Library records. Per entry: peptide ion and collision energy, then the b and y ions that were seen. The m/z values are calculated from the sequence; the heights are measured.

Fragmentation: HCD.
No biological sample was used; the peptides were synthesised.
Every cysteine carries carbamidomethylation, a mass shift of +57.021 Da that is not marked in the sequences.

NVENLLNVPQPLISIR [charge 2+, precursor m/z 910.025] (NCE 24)
```
175.119 / 0.030 = y1
214.119 / 0.060 = b2
288.203 / 0.020 = y2
343.161 / 0.040 = b3
375.235 / 0.150 = y3
457.204 / 0.070 = b4
488.319 / 0.030 = y4
570.288 / 0.170 = b5
683.372 / 0.090 = b6
698.456 / 0.130 = y6
797.415 / 0.050 = b7
826.515 / 0.020 = y7
896.484 / 0.280 = b8
923.567 / 1.000 = y8
1022.636 / 0.140 = y9
1136.679 / 0.250 = y10
1249.763 / 0.160 = y11
1362.847 / 0.030 = y12
1444.816 / 0.010 = b13
1476.890 / 0.030 = y13
1605.932 / 0.010 = y14
```

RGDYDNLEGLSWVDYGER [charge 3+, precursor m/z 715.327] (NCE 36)
```
175.119 / 0.300 = y1
304.127 / 0.020 = b5^2
304.162 / 0.030 = y2
329.157 / 0.180 = b3
361.183 / 0.130 = y3
417.691 / 0.040 = b7^2
482.212 / 0.030 = b8^2
492.220 / 0.120 = b4
506.230 / 0.010 = y8^2
524.246 / 1.000 = y4
607.247 / 0.410 = b5
639.273 / 0.590 = y5
721.290 / 0.820 = b6
738.342 / 0.580 = y6
834.374 / 0.280 = b7
908.413 / 0.010 = y15^2
924.421 / 0.360 = y7
963.417 / 0.240 = b8
994.437 / 0.040 = y17^2
1011.453 / 0.530 = y8
1020.438 / 0.660 = b9
1124.537 / 0.020 = y9
1133.522 / 0.090 = b10
1181.559 / 0.190 = y10
1220.554 / 0.080 = b11
1310.601 / 0.040 = y11
```

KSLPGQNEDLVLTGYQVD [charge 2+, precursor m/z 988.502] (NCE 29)
```
134.045 / 0.240 = y1
216.134 / 0.040 = b2
233.113 / 0.160 = y2
329.218 / 0.410 = b3
361.172 / 0.360 = y3
485.235 / 0.040 = b9^2
524.235 / 0.070 = y4
541.777 / 0.180 = b10^2
581.257 / 0.070 = y5
591.312 / 0.350 = b11^2
611.351 / 0.110 = b6
647.854 / 0.200 = b12^2
682.304 / 0.190 = y6
698.378 / 0.240 = b13^2
725.394 / 0.070 = b7
726.888 / 0.160 = b14^2
795.388 / 0.230 = y7
808.420 / 0.110 = b15^2
854.437 / 0.170 = b8
872.449 / 0.120 = b16^2
921.983 / 0.110 = b17^2
969.464 / 0.200 = b9
1082.548 / 0.410 = b10
1181.616 / 1.000 = b11
1294.700 / 0.550 = b12
1395.748 / 0.200 = b13
1452.769 / 0.140 = b14
1615.833 / 0.040 = b15
1647.786 / 0.030 = y15
```

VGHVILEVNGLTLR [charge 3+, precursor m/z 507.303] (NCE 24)
```
175.119 / 0.050 = y1
195.129 / 0.010 = y3^2
251.671 / 0.020 = y4^2
253.658 / 0.010 = b5^2
288.203 / 0.100 = y2
294.156 / 0.060 = b3
310.200 / 0.040 = b6^2
337.203 / 0.130 = y6^2
374.721 / 0.240 = b7^2
386.737 / 0.070 = y7^2
389.251 / 0.650 = y3
393.224 / 0.090 = b4
424.255 / 0.110 = b8^2
481.277 / 0.060 = b9^2
502.335 / 0.210 = y4
506.309 / 0.220 = b5
507.801 / 0.020 = y9^2
509.788 / 0.080 = b10^2
559.356 / 0.760 = y5
619.393 / 0.240 = b6
673.399 / 0.830 = y6
748.435 / 1.000 = b7
772.468 / 0.120 = y7
847.504 / 0.260 = b8
901.510 / 0.020 = y8
961.547 / 0.020 = b9
1018.568 / 0.080 = b10
```

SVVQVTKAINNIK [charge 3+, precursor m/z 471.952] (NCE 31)
```
147.113 / 0.130 = y1
187.108 / 0.390 = b2
260.197 / 0.040 = y2
286.176 / 0.030 = b3
374.240 / 0.020 = y3
400.753 / 0.060 = y7^2
451.277 / 0.080 = y8^2
488.283 / 0.090 = y4
500.811 / 0.220 = y9^2
564.840 / 0.260 = y10^2
601.367 / 0.090 = y5
614.375 / 1.000 = y11^2
663.909 / 0.040 = y12^2
672.404 / 0.200 = y6
800.499 / 0.090 = y7
901.547 / 0.210 = y8
1000.615 / 0.160 = y9
```

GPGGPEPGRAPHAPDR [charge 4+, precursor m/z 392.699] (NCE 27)
```
155.081 / 0.130 = b2
175.119 / 0.130 = y1
194.103 / 0.040 = y3^2
212.103 / 0.080 = b3
229.622 / 0.020 = y4^2
269.124 / 0.030 = b4
358.525 / 0.130 = y10^3
366.177 / 0.010 = b5
370.853 / 0.030 = b12^3
387.199 / 0.250 = y3
433.890 / 0.190 = y12^3
452.897 / 0.090 = y13^3
458.236 / 0.130 = y4
471.904 / 0.320 = y14^3
487.246 / 0.010 = b11^2
488.757 / 0.040 = y9^2
504.255 / 0.020 = y15^3
537.284 / 1.000 = y10^2
555.776 / 0.020 = b12^2
595.295 / 0.020 = y5
601.805 / 0.110 = y11^2
650.331 / 0.050 = y12^2
```

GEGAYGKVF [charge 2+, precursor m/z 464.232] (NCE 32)
```
166.086 / 0.500 = y1
187.071 / 1.000 = b2
244.093 / 0.780 = b3
265.155 / 0.160 = y2
307.171 / 0.130 = y5^2
315.130 / 0.130 = b4
332.158 / 0.010 = b7^2
342.689 / 0.020 = y6^2
393.250 / 0.160 = y3
450.271 / 0.550 = y4
478.193 / 0.030 = b5
535.215 / 0.020 = b6
613.334 / 0.470 = y5
663.310 / 0.050 = b7
684.372 / 0.060 = y6
741.393 / 0.350 = y7
762.378 / 0.150 = b8
```

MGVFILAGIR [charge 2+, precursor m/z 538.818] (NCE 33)
```
175.119 / 0.110 = y1
189.069 / 0.550 = b2
288.138 / 0.430 = b3
288.203 / 0.020 = y2
345.224 / 0.170 = y3
416.262 / 0.370 = y4
435.206 / 0.090 = b4
529.346 / 0.770 = y5
548.290 / 0.030 = b5
642.430 / 0.610 = y6
789.498 / 1.000 = y7
888.567 / 0.100 = y8
945.588 / 0.370 = y9
```

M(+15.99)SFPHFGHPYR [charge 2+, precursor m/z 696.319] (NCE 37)
```
175.119 / 0.410 = y1
235.075 / 0.370 = b2
338.182 / 0.060 = y2
382.143 / 0.200 = b3
435.235 / 0.380 = y3
457.225 / 0.490 = y7^2
505.751 / 0.420 = y8^2
572.294 / 0.140 = y4
629.315 / 0.580 = y5
776.384 / 0.800 = y6
913.443 / 0.410 = y7
1010.495 / 1.000 = y8
```

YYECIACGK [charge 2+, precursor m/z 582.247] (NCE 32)
```
147.113 / 0.030 = y1
204.134 / 0.140 = y2
327.134 / 0.260 = b2
354.662 / 0.010 = y6^2
364.165 / 0.430 = y3
435.202 / 0.510 = y4
456.177 / 0.090 = b3
500.715 / 0.030 = y8^2
548.286 / 0.240 = y5
616.207 / 0.030 = b4
708.317 / 0.530 = y6
837.359 / 1.000 = y7
1000.423 / 0.340 = y8
```

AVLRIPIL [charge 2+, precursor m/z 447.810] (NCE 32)
```
132.102 / 0.580 = y1
171.113 / 0.210 = b2
220.653 / 0.110 = b4^2
245.186 / 0.100 = y2
277.195 / 0.150 = b5^2
325.721 / 0.290 = b6^2
342.239 / 0.090 = y3
412.292 / 0.020 = y7^2
440.298 / 0.380 = b4
455.323 / 0.020 = y4
553.382 / 1.000 = b5
611.424 / 0.110 = y5
724.508 / 0.780 = y6
763.519 / 0.430 = b7
823.576 / 0.030 = y7
```

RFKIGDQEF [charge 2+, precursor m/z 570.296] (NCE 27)
```
166.086 / 0.444 = y1
359.206 / 0.222 = b6^2
432.272 / 0.111 = b3
487.756 / 1.000 = b8^2
545.356 / 0.222 = b4
717.404 / 0.444 = b6
845.463 / 0.222 = b7
974.505 / 0.111 = b8
```

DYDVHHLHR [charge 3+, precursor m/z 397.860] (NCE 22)
```
175.119 / 0.060 = y1
279.098 / 0.060 = b2
281.664 / 0.050 = y4^2
312.178 / 0.040 = y2
350.194 / 0.170 = y5^2
394.124 / 0.040 = b3
399.728 / 0.170 = y6^2
425.262 / 0.040 = y3
457.241 / 1.000 = y7^2
538.773 / 0.140 = y8^2
562.321 / 0.090 = y4
```